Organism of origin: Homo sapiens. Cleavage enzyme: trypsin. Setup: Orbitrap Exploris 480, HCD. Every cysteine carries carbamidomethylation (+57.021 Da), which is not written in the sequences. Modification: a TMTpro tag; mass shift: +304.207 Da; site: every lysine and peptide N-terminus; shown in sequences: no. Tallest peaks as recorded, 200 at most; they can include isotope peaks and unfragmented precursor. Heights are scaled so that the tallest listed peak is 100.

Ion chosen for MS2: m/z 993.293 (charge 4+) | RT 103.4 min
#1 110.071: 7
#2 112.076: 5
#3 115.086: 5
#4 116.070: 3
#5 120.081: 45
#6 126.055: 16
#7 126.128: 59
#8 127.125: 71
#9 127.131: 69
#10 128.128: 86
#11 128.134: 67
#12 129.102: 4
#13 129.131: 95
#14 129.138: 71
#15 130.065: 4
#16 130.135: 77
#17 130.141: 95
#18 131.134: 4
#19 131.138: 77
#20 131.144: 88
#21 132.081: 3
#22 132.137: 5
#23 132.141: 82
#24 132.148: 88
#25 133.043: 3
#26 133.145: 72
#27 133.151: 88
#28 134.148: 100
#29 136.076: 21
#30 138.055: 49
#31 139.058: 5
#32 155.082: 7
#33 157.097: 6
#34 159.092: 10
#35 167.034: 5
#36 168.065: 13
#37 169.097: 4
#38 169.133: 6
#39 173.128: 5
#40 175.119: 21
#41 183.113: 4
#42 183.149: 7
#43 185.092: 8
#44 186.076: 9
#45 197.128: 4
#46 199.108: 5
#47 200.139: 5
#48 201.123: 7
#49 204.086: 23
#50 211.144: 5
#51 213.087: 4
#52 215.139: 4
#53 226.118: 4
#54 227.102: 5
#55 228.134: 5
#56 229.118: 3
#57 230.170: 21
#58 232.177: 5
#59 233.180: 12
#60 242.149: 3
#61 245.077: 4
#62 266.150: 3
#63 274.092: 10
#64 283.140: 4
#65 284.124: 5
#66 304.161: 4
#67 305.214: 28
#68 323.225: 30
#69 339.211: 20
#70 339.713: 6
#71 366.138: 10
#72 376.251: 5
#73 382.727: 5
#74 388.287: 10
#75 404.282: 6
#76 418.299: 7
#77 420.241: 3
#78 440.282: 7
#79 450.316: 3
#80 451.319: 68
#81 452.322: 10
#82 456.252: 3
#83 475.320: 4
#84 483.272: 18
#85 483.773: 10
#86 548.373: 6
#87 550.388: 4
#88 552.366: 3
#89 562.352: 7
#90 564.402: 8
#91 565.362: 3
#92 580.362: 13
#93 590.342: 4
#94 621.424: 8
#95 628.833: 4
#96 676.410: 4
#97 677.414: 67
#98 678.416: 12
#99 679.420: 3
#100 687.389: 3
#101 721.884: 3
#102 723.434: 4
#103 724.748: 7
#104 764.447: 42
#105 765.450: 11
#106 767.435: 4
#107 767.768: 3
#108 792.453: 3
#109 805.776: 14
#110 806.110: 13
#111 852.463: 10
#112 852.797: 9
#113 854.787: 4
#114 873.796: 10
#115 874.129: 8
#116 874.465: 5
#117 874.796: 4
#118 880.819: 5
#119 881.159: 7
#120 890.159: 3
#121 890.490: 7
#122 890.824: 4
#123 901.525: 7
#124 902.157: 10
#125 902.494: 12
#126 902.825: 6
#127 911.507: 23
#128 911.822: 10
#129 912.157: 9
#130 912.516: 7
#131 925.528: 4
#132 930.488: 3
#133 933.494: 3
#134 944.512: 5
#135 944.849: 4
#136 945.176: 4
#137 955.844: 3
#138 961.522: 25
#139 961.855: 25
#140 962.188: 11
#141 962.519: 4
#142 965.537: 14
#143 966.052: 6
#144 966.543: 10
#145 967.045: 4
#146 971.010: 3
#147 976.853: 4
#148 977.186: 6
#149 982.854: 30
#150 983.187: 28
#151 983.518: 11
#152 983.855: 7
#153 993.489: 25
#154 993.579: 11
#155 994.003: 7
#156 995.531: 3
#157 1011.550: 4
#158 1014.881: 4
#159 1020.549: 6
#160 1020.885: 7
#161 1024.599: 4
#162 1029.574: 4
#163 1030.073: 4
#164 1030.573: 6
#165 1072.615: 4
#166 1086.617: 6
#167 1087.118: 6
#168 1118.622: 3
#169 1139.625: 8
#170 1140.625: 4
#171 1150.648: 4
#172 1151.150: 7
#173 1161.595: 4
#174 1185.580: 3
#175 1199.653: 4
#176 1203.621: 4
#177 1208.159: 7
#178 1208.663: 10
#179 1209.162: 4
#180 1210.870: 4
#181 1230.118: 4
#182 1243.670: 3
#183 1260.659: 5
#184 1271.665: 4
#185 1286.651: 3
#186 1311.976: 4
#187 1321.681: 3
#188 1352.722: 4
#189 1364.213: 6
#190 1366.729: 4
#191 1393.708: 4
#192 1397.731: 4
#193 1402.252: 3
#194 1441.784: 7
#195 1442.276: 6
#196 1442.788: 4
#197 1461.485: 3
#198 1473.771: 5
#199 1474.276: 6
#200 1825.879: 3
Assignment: FRIEDGFSLKEQLQDM[+15.9949]GLVDLFSPEK
Estimated confidence: high
Elemental formula: C161[13C]21H288N36[15N]6O53S
Calculated monoisotopic mass: 3969.1379 Da
Share of listed intensity explained: 71%
Cleavages seen: 17 of 25
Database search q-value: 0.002
From protein: Antithrombin-III (SERPINC1, P01008)
Residues whose order the peaks leave open: F1-D5, G6-S8, L9-K10, Q12-L13
Annotated peaks: imm F = 120.081; tag reporter = 126.128; tag reporter = 127.125; tag reporter = 127.131; tag reporter = 128.128; tag reporter = 128.134; tag reporter = 129.131; tag reporter = 129.138; tag reporter = 130.135; tag reporter = 130.141; tag reporter = 131.134; tag reporter = 131.138; tag reporter = 131.144; tag reporter = 132.137; tag reporter = 132.141; tag reporter = 132.148; tag reporter = 133.145; tag reporter = 133.151; tag reporter = 134.148; internal-SP-28 = 157.097; internal-SL-28 = 173.128; internal-SL-18 = 183.113; internal-SP = 185.092; internal-PE-28 = 199.108; internal-SL = 201.123; internal-PE = 227.102; internal-DL = 229.118; internal-QL = 242.149; internal-ED = 245.077; tag ion = 305.214; y3(2+) = 339.211; y3(2+) iso1 = 339.713; y4(2+) = 382.727; y1 = 451.319; y1 iso1 = 452.322; b5(2+) = 483.272; b5(2+) iso1 = 483.773; y2-18 = 562.352; y2 = 580.362; b8(2+) = 628.833; y3 = 677.414; y3 iso1 = 678.416; y3 iso2 = 679.420; b13(3+) = 724.748; y4 = 764.447; y4 iso1 = 765.450; b14(3+) = 767.435; b14(3+) iso1 = 767.768; b15(3+) = 805.776; b15(3+) iso1 = 806.110; b16(3+) = 854.787; b17(3+) = 873.796; b17(3+) iso1 = 874.129; b17(3+) iso2 = 874.465; b17(3+) iso3 = 874.796; b10(2+) = 901.525; y5 = 911.507; y5 iso1 = 912.516; b19(3+) = 944.512; b19(3+) iso1 = 944.849; b19(3+) iso2 = 945.176; b5 = 965.537; b11(2+) = 966.052; b5 iso1 = 966.543; b20(3+) = 982.854; b20(3+) iso1 = 983.187; b20(3+) iso2 = 983.518; b20(3+) iso3 = 983.855; y6 = 1024.599; b13(2+) = 1086.617; b13(2+) iso1 = 1087.118; y7 = 1139.625; y7 iso1 = 1140.625; b14(2+) = 1150.648; b14(2+) iso1 = 1151.150; b15-17(2+) = 1199.653; b15(2+) = 1208.159; b15(2+) iso1 = 1208.663; b15(2+) iso2 = 1209.162; b9-17 = 1352.722; b18(2+) = 1366.729; b20(2+) = 1473.771; b20(2+) iso1 = 1474.276